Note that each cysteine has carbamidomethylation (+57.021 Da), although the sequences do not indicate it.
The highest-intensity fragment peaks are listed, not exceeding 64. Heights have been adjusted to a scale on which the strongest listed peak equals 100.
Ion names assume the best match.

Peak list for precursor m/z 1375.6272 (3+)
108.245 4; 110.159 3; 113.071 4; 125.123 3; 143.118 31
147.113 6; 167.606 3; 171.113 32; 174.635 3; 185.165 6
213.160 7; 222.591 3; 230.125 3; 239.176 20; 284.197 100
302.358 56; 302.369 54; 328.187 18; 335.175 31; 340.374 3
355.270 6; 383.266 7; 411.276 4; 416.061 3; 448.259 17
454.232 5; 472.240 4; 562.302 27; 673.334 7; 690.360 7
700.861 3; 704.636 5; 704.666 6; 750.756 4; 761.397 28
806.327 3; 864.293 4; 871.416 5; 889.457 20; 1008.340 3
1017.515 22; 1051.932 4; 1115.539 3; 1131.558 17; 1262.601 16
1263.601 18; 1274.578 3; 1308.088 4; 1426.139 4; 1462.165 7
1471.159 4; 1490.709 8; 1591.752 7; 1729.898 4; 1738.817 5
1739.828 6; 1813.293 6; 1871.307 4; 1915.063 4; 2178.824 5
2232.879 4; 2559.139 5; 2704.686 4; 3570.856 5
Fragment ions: y1 +K 147.11, y3 +GM 335.18, y4 +L 448.26, y5 +N 562.30, y6 +Q 690.36, y7 +A 761.40, y8 +Q 889.46, y9 +Q 1017.52, y10 +N 1131.56, y11 +M 1262.60, y13 +DI 1490.71, y14 +T 1591.75, y15 +F 1738.82, y26^2+ 1426.14, y34^2+ 1813.29, b2 +GI 171.11, b3 +I 284.20, b4 +V 383.27, b9 871.42, y6-NH3 673.33, b26-H2O^2+ 1308.09, a2 143.12, a4 355.27, int(IV-CO) 185.17, int(IV) 213.16, int(IVD) 328.19, y11 isotope 1263.60, y15 isotope 1739.83
Hits:
#1 GIIVDSGNDACVAM[+15.9949]AEHLGGSENAFTDIMNQQAQNLGMK selected as M+2 0.90
#2 GIIVDSGNDACVAM[+15.9949]AEHLGGSEN[+0.9840]AFTDIMNQQAQNLGMK selected as M+1 0.05
PTMs: oxidation on M14
Elemental formula: C169H272N50O62S4
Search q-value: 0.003
Neutral mass: 4123.860 Da (M+2 peak)
Residues whose order the peaks leave open: G1-I2, S6-D9, A10-A13, M14-A24, D27-I28, G37-M38

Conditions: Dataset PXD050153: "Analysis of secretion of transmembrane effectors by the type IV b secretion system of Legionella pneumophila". organism=Legionella pneumophila. Proteolytic enzyme: trypsin. Tandem mass spectra were obtained on Q Exactive by means of HCD fragmentation.